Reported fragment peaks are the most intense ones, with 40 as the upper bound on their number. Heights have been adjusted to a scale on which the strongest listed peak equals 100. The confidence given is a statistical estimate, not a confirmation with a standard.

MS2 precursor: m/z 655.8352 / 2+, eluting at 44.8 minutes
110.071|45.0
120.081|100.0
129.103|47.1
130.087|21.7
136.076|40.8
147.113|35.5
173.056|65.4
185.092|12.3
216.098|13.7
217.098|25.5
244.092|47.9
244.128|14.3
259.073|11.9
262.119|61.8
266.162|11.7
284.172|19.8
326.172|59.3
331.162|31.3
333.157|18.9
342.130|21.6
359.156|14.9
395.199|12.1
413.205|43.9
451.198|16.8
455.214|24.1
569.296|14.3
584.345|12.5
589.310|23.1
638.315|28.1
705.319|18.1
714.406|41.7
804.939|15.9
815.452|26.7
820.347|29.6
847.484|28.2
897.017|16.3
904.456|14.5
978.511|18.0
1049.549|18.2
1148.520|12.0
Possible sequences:
1) FNAYTPDELIK, 0.99
Calculated mass: 1309.6554 Da
Marked peaks:
120.081  imm(F)
129.103  y1-H2O
130.087  y1-NH3
136.076  imm(Y)
147.113  y1
262.119  b2
333.157  b3
342.130  internal PDE
455.214  internal PDEL
714.406  y6
815.452  y7
978.511  y8
1049.549  y9
Probable co-eluting peptide: DGALQM(+15.99)LATNIDYEEHK, charge 3, m/z 655.31; its peaks: b2 173.056, b3 244.092, y2 284.172, y5 705.319, y6 820.347, y9 1148.520

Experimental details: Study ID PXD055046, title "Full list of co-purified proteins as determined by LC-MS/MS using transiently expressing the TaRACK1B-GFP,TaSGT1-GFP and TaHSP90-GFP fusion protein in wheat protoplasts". The sample was prepared from Triticum aestivum. Sample conditions: material: protoplasts; genotype: transient expression of TaSGT1-GFP; treatment: bait TaSGT1-GFP; time: 16 h after transfection; extract: immunoprecipitation eluate. Digested with trypsin. MS2 fragmentation method: HCD.